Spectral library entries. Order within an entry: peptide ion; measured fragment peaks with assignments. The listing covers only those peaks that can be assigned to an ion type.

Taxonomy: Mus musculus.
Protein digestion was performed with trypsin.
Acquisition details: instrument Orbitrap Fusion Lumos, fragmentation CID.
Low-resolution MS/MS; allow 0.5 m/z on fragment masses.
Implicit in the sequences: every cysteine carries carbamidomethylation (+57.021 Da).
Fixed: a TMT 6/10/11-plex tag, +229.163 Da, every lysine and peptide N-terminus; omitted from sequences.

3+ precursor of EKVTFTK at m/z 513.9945
1. 358.77  98 = b2++
2. 376.26  32 = y1
3. 458.84  100 = b4++
4. 477.29  48 = y2
5. 508.15  87 = precursor-H2O+++
6. 532.53  39 = b5++
7. 624.45  79 = y3
8. 625.42  20 = y3 isotope
9. 824.48  41 = y5
P(correct): 95%

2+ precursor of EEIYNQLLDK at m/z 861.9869
1. 359.23  14 = b1
2. 376.27  66 = y1
3. 488.27  39 = b2
4. 491.25  18 = y2
5. 601.37  25 = b3
6. 604.37  20 = y3
7. 717.51  15 = y4
8. 764.39  23 = b4
9. 853.33  42 = precursor-H2O++
10. 878.52  15 = b5
11. 959.60  24 = y6
12. 1006.46  27 = b6
13. 1119.59  32 = b7
14. 1122.67  49 = y7
15. 1123.64  11 = y7 isotope
16. 1232.67  20 = b8
17. 1233.71  10 = b8 isotope
18. 1235.68  26 = y8
19. 1236.64  10 = y8 isotope
20. 1330.72  12 = b9-NH3
21. 1347.77  100 = b9
22. 1348.77  19 = b9 isotope
23. 1364.78  19 = y9
24. 1365.72  11 = y9 isotope
P(correct): 99%

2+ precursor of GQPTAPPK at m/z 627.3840
1. 376.33  3 = y1
2. 387.29  2 = a2
3. 397.21  3 = b2-H2O
4. 415.28  6 = b2
5. 473.35  3 = y2
6. 475.20  100 = y7-H2O++
7. 484.19  11 = a3 or y7++
8. 570.42  8 = y3
9. 618.63  6 = precursor-H2O++
10. 684.35  5 = b5
11. 839.52  5 = y6
P(correct): 98%

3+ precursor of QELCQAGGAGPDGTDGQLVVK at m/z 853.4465
1. 376.21  27 = y1
2. 475.33  56 = y2
3. 476.31  13 = y2 isotope
4. 537.42  10 = b8++
5. 574.40  35 = y3
6. 575.42  15 = y3 isotope
7. 679.63  21 = y11++
8. 687.48  27 = y4
9. 688.49  12 = y4 isotope
10. 708.05  37 = y12++
11. 772.24  19 = y14++
12. 786.69  10 = b14++
13. 800.56  17 = y15++
14. 835.88  16 = y16++
15. 936.65  17 = b17++
16. 959.49  16 = b6
17. 960.52  11 = b6 isotope
18. 983.95  12 = b18-H2O++
19. 993.28  100 = b18++
20. 1016.55  14 = b7
21. 1033.71  20 = b19-H2O++
22. 1042.71  62 = b19++
23. 1092.30  28 = b20++ or y20-H2O++
24. 1144.53  53 = b9
25. 1201.58  19 = b10
26. 1202.62  12 = b10 isotope
P(correct): 99%